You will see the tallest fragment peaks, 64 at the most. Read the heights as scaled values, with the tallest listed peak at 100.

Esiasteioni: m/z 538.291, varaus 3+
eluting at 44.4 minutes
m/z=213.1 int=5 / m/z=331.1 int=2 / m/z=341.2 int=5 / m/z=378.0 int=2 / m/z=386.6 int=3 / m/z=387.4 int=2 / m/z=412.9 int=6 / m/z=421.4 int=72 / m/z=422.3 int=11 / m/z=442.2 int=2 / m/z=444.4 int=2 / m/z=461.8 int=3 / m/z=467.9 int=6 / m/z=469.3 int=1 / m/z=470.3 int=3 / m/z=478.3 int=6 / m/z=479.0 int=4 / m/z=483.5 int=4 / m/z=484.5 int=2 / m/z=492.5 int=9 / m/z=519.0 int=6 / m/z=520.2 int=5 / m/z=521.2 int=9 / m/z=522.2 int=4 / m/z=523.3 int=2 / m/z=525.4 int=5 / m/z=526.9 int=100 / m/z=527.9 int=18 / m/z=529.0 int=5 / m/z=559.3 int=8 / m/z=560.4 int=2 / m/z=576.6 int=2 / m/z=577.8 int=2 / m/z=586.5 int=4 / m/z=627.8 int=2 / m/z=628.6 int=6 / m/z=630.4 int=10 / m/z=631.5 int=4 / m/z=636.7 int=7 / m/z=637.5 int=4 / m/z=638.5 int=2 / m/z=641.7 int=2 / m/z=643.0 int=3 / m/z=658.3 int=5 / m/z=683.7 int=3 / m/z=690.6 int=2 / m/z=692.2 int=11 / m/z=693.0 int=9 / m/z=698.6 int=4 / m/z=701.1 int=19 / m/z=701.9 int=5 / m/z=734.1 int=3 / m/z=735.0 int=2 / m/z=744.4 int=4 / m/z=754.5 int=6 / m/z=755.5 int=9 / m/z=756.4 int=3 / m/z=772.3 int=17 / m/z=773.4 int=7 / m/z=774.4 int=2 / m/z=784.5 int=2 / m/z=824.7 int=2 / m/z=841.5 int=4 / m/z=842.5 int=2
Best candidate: VLQTTDNPNADIIAK, probability 0.99
Mods: none
Calculated mass: 1611.8468 Da
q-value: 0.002
Observed mass: 1611.851 Da
Cleavage: one end was not made by the enzyme
Residues whose order the peaks leave open: V1-L2, T5-D6, D11-I12, I13-K15
Fragment matches: 331.1 is y3, 559.3 is y5, 630.4 is y6, 744.4 is y7, 841.5 is y8, 421.4 is y8(2+), 478.3 is y9(2+), 701.1 is y13(2+), 213.1 is b2, 341.2 is b3, 442.2 is b4, 658.3 is b6, 772.3 is b7, 492.5 is b9(2+), 526.9 is y10-H2O(2+), 560.4 is y5 13C, 631.5 is y6 13C, 773.4 is b7 13C, 842.5 is y8 13C

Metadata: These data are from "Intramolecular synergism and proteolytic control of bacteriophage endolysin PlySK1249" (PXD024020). The study's record names Streptococcus agalactiae FSL S3-026 and Streptococcus dysgalactiae subsp. equisimilis SK1249. Peptidoglycan digests were filtered (5 kDa) and C18-desalted; gel bands and FASP-digested fractions were trypsin-digested. Nano-LC C18 reversed phase, data-dependent HCD on Q Exactive Plus or Orbitrap Fusion. Peptides were generated by digestion with trypsin. The fragment scans are low resolution (about ±0.5 m/z).